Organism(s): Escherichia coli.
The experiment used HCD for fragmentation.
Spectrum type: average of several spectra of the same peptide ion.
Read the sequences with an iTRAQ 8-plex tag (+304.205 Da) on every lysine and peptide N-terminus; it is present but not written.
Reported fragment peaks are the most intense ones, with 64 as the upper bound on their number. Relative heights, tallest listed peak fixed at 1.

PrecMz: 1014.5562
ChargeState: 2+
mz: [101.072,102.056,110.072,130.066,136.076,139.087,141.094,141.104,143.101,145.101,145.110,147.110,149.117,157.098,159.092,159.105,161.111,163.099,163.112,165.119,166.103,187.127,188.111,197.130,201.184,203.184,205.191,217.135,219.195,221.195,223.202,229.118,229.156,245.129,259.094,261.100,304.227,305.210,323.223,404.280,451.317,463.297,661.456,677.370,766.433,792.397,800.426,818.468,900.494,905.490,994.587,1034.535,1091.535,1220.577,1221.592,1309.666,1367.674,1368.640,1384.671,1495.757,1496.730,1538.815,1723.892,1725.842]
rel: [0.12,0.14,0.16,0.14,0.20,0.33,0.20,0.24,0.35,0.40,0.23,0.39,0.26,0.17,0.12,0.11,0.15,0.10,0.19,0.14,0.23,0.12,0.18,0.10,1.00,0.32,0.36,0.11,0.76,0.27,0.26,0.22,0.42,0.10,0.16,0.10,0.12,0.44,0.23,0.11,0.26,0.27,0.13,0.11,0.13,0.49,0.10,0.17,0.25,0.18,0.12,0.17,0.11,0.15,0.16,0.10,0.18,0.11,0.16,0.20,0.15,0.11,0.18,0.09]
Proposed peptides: {"WWDLEGEFKPL": "almost certain, 99%"}
Mods: only the fixed ones; Formula: C84[13C]14H142N20[15N]2O24; Theoretical neutral mass: 2027.0978 Da; Intensity explained: 25%; Backbone bonds with an ion: 8 of 10; From protein: Ubiquinone biosynthesis O-methyltransferase (ubiG, P17993); Location: 27-37; Organism: Escherichia coli; Order not fixed by the main ion series: W1-W2, P10-L11
Peak identities: 229.16 is y2+ | 661.46 is y3+ | 994.59 is y6+ | 677.37 is b2+ | 792.40 is b3+ | 905.49 is b4+ | 1034.54 is b5+ | 1091.54 is b6+ | 1220.58 is b7+ | 1367.67 is b8+ | 900.49 is b9++ | 463.30 is a1+ | 102.06 is Imm-E | 159.09 is Imm-W | 305.21 is cleaved tag | 1221.59 is b7+ iso1